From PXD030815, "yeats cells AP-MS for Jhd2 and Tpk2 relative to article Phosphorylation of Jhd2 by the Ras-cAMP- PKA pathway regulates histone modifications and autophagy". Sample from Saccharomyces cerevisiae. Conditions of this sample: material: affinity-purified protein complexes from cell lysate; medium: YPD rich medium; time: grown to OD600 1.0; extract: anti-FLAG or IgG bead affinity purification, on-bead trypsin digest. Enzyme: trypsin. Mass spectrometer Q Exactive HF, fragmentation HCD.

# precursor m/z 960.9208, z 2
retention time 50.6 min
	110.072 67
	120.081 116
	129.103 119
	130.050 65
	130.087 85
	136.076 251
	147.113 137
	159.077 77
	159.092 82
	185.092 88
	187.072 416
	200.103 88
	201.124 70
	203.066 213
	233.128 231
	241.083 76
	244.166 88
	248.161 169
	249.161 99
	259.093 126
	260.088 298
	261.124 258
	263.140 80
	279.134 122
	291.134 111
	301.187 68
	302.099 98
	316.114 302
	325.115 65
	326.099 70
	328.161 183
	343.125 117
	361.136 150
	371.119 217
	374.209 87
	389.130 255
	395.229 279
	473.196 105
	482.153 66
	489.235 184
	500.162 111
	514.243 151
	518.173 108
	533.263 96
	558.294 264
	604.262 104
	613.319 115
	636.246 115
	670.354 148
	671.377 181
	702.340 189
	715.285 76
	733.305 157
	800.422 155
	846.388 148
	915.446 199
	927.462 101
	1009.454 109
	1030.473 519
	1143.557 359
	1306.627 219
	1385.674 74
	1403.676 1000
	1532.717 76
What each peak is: 147.113: y1, 248.161: y2, 395.229: y3, 558.294: y4, 671.377: y5, 800.422: y6, 915.446: y7, 1030.473: y8, 1143.557: y9, 1306.627: y10, 1403.676: y11, 702.340: y11 2+, 1532.717: y12, 203.066: b2, 260.088: b3, 389.130: b4, 518.173: b5, 129.103: y1-H2O, 130.087: y1-NH3, 1385.674: y11-H2O, 371.119: b4-H2O, 500.162: b5-H2O, 361.136: a4, 159.077: internal GE-CO, 187.072: internal GE, 233.128: internal PY-CO, 241.083: internal EE-H2O, 259.093: internal EE, 261.124: internal PY, 302.099: internal DGE, 316.114: internal GEE, 374.209: internal PYI, 489.235: internal PYID, 604.262: internal PYIDD, 733.305: internal PYIDDE, 120.081: F immonium, 136.076: Y immonium
Interpretation: SDGEEPYIDDELYFTK, probability 0.99
Modifications: none | Calculated monoisotopic mass: 1919.8313 Da | Protein: Histone demethylase JHD2 (JHD2, P47156) | Cleavage: one end was not made by the enzyme